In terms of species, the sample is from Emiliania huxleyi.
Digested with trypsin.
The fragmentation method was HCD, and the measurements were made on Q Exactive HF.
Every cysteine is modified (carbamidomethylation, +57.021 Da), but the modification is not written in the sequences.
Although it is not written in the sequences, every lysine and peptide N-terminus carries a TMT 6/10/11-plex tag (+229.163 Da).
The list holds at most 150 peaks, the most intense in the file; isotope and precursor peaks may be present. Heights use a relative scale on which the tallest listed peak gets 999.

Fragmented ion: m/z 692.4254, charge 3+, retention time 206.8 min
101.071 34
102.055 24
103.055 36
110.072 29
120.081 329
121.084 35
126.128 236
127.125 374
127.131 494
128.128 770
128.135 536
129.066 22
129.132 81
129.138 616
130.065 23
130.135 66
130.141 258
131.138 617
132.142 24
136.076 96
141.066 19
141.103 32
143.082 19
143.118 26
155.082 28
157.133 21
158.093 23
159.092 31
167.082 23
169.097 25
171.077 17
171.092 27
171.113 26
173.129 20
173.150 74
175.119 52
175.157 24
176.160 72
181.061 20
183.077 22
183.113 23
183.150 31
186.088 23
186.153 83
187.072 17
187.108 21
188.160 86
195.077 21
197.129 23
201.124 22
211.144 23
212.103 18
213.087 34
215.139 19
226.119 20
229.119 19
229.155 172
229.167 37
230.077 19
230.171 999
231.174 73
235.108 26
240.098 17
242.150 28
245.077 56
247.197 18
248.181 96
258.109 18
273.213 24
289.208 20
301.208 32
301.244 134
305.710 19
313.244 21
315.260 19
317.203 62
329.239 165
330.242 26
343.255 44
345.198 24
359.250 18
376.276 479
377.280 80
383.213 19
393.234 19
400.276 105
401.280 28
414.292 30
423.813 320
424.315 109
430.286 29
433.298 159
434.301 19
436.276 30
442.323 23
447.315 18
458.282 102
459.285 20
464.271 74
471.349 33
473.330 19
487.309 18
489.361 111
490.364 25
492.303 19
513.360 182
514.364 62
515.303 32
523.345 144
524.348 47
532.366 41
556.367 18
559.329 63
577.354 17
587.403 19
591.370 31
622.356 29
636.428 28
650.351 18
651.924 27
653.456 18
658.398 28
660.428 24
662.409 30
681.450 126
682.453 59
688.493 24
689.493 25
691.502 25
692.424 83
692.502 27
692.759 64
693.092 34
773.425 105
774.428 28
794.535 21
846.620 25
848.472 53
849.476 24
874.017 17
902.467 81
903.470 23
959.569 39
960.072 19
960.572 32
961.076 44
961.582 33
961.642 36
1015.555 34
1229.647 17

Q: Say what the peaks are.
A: 102.055: E immonium | 126.128: tag reporter | 127.125: tag reporter | 127.131: tag reporter | 128.128: tag reporter | 128.135: tag reporter | 129.132: tag reporter | 129.138: tag reporter | 130.135: tag reporter | 130.141: tag reporter | 131.138: tag reporter | 132.142: tag reporter iso1 | 230.171: tag ion | 231.174: tag ion iso1 | 301.244: a(1) | 329.239: b(1) | 330.242: b(1) iso1 | 359.250: y(1)-NH3 | 376.276: y(1) | 377.280: y(1) iso1 | 423.813: y(3)++ | 424.315: y(3)++ iso1 | 430.286: a(2) | 458.282: b(2) | 459.285: b(2) iso1 | 471.349: y(2)-H2O | 489.361: y(2) | 490.364: y(2) iso1 | 559.329: b(3) | 587.403: y(6)++ | 651.924: y(7)++ | 658.398: b(4) | 692.424: precursor+++ | 692.759: precursor+++ iso1 | 693.092: precursor+++ iso2 | 773.425: b(5) | 774.428: b(5) iso1 | 846.620: y(3) | 874.017: y(11)++ | 902.467: b(6) | 903.470: b(6) iso1 | 961.642: y(4) | 1015.555: b(7) | 1229.647: b(9)

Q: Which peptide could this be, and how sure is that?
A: VETVDELVDKLK
Conf.: secure
Runners-up: n/a

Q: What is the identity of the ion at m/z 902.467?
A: The peak at m/z 902.467 is the ion b(6), which here means the first 6 residues (VETVDE), charge 1+.

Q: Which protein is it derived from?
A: Electron transfer flavoprotein alpha/beta-subunit N-terminal domain-containing protein (EHUX00137_LOCUS6474, A0A7S3W3V7), residues 261 to 272 (other genes whose proteins hold it: 2).

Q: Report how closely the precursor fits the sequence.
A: Calculation gives m/z 692.4237, hence an error of +2.4 ppm.